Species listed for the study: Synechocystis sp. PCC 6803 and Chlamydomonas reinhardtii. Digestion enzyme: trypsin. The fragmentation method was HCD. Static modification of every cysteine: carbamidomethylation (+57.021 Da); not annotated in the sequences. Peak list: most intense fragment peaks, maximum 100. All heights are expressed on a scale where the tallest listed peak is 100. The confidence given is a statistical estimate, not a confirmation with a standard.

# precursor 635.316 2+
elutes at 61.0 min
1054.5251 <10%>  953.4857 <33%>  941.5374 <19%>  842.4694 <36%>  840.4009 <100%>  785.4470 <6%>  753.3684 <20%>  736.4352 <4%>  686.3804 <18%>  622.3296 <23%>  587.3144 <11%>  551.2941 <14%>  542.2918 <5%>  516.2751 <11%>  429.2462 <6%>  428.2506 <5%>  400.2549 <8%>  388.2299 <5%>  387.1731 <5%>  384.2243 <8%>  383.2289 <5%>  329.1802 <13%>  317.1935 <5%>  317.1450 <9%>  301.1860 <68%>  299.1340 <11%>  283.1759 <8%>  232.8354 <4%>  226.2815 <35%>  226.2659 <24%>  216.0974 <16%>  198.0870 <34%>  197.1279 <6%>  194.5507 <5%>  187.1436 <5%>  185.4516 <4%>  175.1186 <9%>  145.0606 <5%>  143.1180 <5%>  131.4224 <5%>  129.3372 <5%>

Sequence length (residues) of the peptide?
Number of residues: 13.

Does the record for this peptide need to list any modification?
Negative.

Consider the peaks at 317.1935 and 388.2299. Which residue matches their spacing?
Gap of 71.0364 observed, consistent with residue mass 71.0371 for alanine (A).

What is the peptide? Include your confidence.
GSATLSMAYAAAR
Confidence: 99%

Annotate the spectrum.
145.0606 -> b2 | 175.1186 -> y1 | 198.0870 -> b3-18 | 216.0974 -> b3 | 299.1340 -> b4-18 | 317.1450 -> b4 | 317.1935 -> y3 | 388.2299 -> y4 | 551.2941 -> y5 | 622.3296 -> y6 | 753.3684 -> y7 | 840.4009 -> y8 | 953.4857 -> y9 | 1054.5251 -> y10

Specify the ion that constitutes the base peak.
m/z 840.4009 is labelled y8, which refers to the last 8 residues (SMAYAAAR), charge 1+.